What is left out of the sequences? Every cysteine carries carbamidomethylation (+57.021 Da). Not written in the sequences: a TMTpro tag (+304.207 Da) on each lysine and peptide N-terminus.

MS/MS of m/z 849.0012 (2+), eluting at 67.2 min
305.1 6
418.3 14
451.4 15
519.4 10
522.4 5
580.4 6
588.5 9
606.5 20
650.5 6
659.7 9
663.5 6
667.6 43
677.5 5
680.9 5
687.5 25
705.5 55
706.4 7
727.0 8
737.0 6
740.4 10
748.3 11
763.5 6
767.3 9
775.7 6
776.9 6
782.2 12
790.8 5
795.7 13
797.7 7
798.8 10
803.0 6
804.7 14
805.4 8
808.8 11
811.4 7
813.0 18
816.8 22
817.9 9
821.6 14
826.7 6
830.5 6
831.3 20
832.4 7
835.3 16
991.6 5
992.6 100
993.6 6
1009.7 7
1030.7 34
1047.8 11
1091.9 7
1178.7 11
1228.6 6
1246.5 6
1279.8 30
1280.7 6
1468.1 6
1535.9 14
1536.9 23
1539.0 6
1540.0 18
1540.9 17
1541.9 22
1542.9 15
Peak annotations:
418.3	b1
451.4	y1
519.4	b2
580.4	y2
588.5	b3-H2O
606.5	b3
650.5	y3-NH3
667.6	y3
677.5	a4
687.5	b4-H2O
705.5	b4
706.4	b4 M+1
992.6	y6
993.6	y6 M+1
1030.7	b7
1178.7	y8
1228.6	b9-H2O
1279.8	y9
1280.7	y9 M+1
Candidates: {"ITSVPLDSEK": "high, 99%"}
Modifications: only the fixed ones | Calculated mass: 1695.9904 Da | Backbone bonds with an ion: 7 of 9 | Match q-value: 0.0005 | Protein match: Rho GTPase-activating protein 32 (ARHGAP32, A7KAX9) | Taxon: Homo sapiens | Order taken from the database: P5-D7

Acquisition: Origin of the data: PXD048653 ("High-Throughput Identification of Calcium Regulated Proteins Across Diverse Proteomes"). The biological material was derived from Homo sapiens. The proteins were cleaved with trypsin. The peptide ions were fragmented by CID; the mass spectrometer was Orbitrap Eclipse. MS2 resolution: low (0.5 m/z tolerance).